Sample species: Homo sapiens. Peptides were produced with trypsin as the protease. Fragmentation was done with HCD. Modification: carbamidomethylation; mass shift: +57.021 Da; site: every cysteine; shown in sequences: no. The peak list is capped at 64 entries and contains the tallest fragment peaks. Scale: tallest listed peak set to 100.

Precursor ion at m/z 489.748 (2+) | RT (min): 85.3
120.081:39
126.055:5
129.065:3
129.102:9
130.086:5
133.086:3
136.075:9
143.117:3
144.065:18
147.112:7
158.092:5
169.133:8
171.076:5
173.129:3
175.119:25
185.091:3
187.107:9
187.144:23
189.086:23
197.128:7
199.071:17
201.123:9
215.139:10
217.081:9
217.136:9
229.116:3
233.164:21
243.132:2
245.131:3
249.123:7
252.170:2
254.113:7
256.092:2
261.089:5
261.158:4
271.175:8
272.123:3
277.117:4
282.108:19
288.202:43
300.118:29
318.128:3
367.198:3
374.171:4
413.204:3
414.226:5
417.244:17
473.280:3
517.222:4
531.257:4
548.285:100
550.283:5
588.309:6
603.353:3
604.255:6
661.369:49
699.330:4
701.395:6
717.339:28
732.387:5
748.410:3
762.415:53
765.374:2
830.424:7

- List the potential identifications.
  DTTIMELR
Conf.: 0.99

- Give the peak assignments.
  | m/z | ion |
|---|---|
| 175.119 | y1 |
| 288.202 | y2 |
| 417.244 | y3 |
| 548.285 | y4 |
| 661.369 | y5 |
| 762.415 | y6 |
| 217.081 | b2 |
| 318.128 | b3 |
| 158.092 | y1-NH3 |
| 271.175 | y2-NH3 |
| 531.257 | y4-NH3 |
| 199.071 | b2-H2O |
| 300.118 | b3-H2O |
| 413.204 | b4-H2O |
| 189.086 | a2 |
| 187.144 | internal-TI-CO |
| 197.128 | internal-TI-H2O |
| 215.139 | internal-TI |
| 217.136 | internal-IM-CO |
| 243.132 | internal-EL |
| 245.131 | internal-IM |
| 261.089 | internal-ME |
| 374.171 | internal-IME |

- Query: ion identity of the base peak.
  The signal at m/z 548.285 is annotated y4: the last 4 residues (MELR), charge 1+.